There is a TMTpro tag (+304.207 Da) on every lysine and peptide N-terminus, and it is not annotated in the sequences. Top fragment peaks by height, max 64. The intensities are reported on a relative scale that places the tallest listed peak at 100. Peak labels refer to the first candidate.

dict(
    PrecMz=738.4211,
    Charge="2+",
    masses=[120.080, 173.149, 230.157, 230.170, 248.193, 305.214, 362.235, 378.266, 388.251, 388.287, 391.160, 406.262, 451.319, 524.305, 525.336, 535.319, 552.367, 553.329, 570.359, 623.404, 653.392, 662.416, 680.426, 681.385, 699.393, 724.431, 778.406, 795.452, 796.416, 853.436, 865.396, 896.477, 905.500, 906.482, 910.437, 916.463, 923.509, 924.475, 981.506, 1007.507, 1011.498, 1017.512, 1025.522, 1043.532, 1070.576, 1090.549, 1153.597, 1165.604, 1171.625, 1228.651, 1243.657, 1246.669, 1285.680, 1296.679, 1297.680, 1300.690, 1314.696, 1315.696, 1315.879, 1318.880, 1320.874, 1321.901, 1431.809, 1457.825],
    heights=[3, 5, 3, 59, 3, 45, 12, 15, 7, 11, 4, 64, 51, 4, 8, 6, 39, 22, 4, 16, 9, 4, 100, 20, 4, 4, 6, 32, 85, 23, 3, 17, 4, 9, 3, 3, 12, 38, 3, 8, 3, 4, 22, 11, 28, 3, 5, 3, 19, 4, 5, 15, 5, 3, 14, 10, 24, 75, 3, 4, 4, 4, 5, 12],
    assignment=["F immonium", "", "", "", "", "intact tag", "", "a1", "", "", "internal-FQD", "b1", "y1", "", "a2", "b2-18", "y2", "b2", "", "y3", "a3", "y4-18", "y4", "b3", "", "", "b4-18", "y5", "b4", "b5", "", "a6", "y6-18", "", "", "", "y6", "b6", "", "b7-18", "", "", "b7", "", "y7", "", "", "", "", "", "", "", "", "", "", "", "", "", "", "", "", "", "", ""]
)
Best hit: TFQDGATK
Est. probability: 99%
Runners-up: n/a
Chemical formula: C53[13C]14H108N12[15N]4O20
Monoisotopic mass: 1474.8277 Da
Share of listed intensity explained: 65%
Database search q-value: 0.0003
Precursor neutral mass: 1474.828 Da

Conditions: Biological source: Mus musculus. Sample details: strain: C57BL/6J; genotype: wild type; mixed in run: ages 6, 15, 24 and 30 months. The protein sample was treated with trypsin for digestion. Which instrument? Orbitrap Fusion Lumos.